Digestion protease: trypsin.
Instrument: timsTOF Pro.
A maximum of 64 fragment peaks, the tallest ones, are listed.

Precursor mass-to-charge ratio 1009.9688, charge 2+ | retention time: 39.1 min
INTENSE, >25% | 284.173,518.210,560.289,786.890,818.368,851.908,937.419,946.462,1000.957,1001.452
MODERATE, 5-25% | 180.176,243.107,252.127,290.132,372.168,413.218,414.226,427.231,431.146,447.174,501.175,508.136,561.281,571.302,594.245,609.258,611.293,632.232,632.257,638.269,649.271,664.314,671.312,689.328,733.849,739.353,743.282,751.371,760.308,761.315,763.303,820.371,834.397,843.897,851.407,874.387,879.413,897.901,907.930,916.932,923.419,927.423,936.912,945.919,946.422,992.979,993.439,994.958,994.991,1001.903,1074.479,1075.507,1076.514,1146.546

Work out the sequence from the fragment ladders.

With m/z 1009.9688 and charge 2+, the precursor has a neutral mass of 2017.923 Da.

y-ion ladder, read starting at the C-terminus, from H2O plus a proton (19.018):
y2 284.173: +265.155 = a gap that could be H + K
y3 413.218: +129.045 = E
y4 560.289: +147.071 = F
y5 689.328: +129.039 = E
y6 818.368: +129.040 = E
y7 946.462: +128.094 = K
y8 1075.507: +129.045 = E
y9 1146.546: +71.039 = A
From the last y ion to the whole peptide (MH+): 872.38 = an open gap

The b series goes from the N-terminus, and its starting value is a proton (1.007):
b ion 447.174: +446.167 = an open gap
b ion 518.210: +71.036 = A
b ion 632.257: +114.047 = N
b ion 760.308: +128.051 = Q

Given the precursor mass, the b ion at 760.308 and the y ion at 1146.546 break bonds that are 113.08 apart: L/I

What the steps support is [446.167]ANQLAEKEEFE[265.155]; they leave the rest open. Leu and Ile weigh the same, so both are written L.

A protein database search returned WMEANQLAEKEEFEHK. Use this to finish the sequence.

WME weighs 446.162, for the gap of 446.167.
HK weighs 265.154, for the gap of 265.155.
Peptide mass: 2017.920 Da (calculated).

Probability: 0.99
Fragment annotation: {"284.173": "y2", "290.132": "a2", "413.218": "y3", "427.231": "int. ANQL", "447.174": "b3", "518.210": "b4", "560.289": "y4", "632.257": "b5", "671.312": "y5-H2O", "689.328": "y5", "743.282": "b6-NH3", "751.371": "y12^2", "760.308": "b6", "786.890": "y13^2", "818.368": "y6", "851.407": "y14^2", "907.930": "y15-H2O^2", "916.932": "y15^2", "936.912": "b15^2", "946.462": "y7", "1000.957": "precursor-H2O^2", "1001.452": "precursor-NH3^2", "1075.507": "y8", "1146.546": "y9"}